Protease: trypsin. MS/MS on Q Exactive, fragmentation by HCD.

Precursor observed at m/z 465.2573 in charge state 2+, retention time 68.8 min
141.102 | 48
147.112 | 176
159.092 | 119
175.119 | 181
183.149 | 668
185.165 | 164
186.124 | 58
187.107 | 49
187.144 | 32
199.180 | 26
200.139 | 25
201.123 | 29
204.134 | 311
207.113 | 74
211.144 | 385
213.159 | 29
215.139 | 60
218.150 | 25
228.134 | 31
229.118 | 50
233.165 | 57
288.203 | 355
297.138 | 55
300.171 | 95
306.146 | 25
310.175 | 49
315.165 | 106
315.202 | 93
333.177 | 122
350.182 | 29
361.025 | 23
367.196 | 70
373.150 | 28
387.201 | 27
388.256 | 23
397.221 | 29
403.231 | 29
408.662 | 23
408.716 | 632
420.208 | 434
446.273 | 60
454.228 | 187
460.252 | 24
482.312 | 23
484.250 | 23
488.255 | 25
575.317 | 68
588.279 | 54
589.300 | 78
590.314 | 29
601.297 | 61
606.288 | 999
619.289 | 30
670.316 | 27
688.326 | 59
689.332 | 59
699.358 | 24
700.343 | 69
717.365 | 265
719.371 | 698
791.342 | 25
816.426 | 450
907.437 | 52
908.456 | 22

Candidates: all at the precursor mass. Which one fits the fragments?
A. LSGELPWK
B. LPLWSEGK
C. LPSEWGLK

It's B: LPLWSEGK.

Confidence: 99%
Identified fragments:
* 147.112 = y1
* 159.092 = W immonium
* 183.149 = a2
* 186.124 = y2-H2O
* 187.107 = y2-NH3
* 204.134 = y2
* 211.144 = b2
* 300.171 = internal LW
* 315.165 = y3-H2O
* 333.177 = y3
* 387.201 = internal LWS
* 397.221 = internal PLW
* 408.716 = y7++
* 420.208 = y4
* 588.279 = y5-H2O
* 606.288 = y5
* 670.316 = internal PLWSEG
* 719.371 = y6
* 816.426 = y7